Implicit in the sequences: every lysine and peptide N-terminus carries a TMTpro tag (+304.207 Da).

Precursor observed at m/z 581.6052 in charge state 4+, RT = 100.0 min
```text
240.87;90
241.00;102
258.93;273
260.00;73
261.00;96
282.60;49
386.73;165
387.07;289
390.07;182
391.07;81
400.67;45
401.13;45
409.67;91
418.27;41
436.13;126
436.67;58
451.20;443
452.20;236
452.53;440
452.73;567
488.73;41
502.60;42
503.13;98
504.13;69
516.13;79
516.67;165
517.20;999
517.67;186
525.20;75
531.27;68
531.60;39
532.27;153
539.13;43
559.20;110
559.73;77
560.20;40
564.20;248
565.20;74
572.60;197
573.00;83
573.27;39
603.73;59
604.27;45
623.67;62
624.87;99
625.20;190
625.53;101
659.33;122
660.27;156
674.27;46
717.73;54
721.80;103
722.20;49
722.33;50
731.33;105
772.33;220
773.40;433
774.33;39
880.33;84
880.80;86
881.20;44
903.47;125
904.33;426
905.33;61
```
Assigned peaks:
- 451.20: y1 +K
- 564.20: y2 +L
- 282.60: y2++
- 488.73: y6++
- 603.73: y8++ +ET
- 717.73: y10++ +DI
- 418.27: b1 +I
- 531.27: b2 +L
- 731.33: b4 +SI
- 559.20: b8++
- 674.27: b10++ +ET
- 880.80: b14++
- 659.33: y3-H2O
- 721.80: b11-H2O++
- 390.07: a1
- 660.27: y9++ or y3-NH3
- 565.20: y2 iso1
Call: ILSISADIETIGEILK
Estimated probability: 90%
Modified residues: only the fixed ones
Chemical formula: C93[13C]14H185N19[15N]4O32
Mass error: +0.4 ppm
Explained intensity: 22%
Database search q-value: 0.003
From protein: Heterogeneous nuclear ribonucleoprotein K (HNRNPK, P61978)
Taxon: Homo sapiens
Neutral mass: 2322.392 Da
Order taken from the database: S3-I4, S5-A6, D7-I8, E9-T10, I11-I14

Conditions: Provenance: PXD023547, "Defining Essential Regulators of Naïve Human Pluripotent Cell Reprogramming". Sample origin: Homo sapiens. The sample: material: pluripotent stem cell chromatin; extract: anti-PCGF3+5 chromatin immunoprecipitation (RIME). Digestion of the proteins employed trypsin. Instrument and fragmentation method: Orbitrap Fusion Lumos, CID. Low-resolution MS/MS; allow 0.5 m/z on fragment masses.